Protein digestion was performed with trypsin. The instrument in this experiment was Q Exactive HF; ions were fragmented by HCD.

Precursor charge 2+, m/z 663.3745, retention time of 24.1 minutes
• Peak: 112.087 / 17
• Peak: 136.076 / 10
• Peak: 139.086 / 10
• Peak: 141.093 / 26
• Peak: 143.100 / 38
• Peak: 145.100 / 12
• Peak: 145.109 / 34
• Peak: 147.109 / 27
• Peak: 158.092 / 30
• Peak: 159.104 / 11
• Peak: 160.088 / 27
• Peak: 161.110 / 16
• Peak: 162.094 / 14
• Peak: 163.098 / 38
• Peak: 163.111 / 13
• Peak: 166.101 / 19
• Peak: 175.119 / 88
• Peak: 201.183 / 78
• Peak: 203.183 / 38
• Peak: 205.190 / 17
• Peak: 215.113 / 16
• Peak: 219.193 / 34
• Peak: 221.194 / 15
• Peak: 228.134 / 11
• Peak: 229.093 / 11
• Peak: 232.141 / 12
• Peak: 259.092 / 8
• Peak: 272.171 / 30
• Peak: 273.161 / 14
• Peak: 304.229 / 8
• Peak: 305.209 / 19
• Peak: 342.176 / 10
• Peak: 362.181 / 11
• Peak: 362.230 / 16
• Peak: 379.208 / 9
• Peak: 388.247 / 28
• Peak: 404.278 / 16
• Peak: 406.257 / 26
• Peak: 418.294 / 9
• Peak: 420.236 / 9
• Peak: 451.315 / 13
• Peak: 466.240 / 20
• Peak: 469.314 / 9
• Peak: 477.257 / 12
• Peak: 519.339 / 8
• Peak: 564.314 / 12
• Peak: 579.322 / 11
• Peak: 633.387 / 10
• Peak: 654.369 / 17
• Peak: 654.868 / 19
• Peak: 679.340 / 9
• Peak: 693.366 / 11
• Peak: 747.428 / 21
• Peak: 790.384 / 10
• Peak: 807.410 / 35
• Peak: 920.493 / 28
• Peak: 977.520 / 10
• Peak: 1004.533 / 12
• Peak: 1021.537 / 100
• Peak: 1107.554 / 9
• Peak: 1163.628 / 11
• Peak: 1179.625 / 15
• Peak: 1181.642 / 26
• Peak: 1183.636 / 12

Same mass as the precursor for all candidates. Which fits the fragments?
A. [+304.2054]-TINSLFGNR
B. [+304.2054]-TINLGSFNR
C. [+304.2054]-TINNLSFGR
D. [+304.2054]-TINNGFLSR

The peptide is [+304.2054]-TINNLSFGR (C).

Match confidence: 0.99
Assignments: 112.087 imm R-NH3, 158.092 y1-NH3, 175.119 y1, 215.113 y2-NH3, 232.141 y2, 305.209 intact tag, 342.176 internal-INN, 362.181 y3-NH3, 379.208 y3, 406.257 b1, 466.240 y4, 519.339 b2, 579.322 y5, 633.387 b3, 654.369 prec-H2O²⁺, 654.868 prec-NH3²⁺, 693.366 y6, 747.428 b4, 790.384 y7-NH3, 807.410 y7, 920.493 y8